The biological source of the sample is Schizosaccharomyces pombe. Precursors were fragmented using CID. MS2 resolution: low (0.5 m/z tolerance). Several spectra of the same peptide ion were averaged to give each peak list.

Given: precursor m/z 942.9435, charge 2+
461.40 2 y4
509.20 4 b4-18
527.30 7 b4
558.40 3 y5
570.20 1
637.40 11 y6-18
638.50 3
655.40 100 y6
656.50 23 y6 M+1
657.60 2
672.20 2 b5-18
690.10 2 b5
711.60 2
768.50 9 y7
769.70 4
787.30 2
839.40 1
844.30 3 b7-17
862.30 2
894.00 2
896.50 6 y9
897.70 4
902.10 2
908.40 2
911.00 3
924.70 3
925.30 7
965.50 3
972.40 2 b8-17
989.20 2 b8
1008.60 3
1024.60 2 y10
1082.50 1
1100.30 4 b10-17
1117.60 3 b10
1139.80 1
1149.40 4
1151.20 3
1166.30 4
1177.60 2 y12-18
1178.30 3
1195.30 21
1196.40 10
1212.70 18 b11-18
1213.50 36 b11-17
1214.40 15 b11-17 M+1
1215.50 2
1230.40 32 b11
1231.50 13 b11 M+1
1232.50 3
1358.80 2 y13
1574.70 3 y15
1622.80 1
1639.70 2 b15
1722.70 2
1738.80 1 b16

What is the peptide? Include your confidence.
YM[Oxidation]DTYGNQGALPPSQVK (0.99)

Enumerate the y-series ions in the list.
y4, y5, y6, y7, y9, y10, y13 and y15.

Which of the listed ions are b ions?
b4, b5, b8, b10, b11, b15 and b16.

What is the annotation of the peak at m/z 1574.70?
For m/z 1574.70, the assignment is y15: the last 15 residues (DTYGNQGALPPSQVK), charge 1+.

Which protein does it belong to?
Serine/threonine-protein kinase pef1 (pef1, O74456), residues 88 to 104.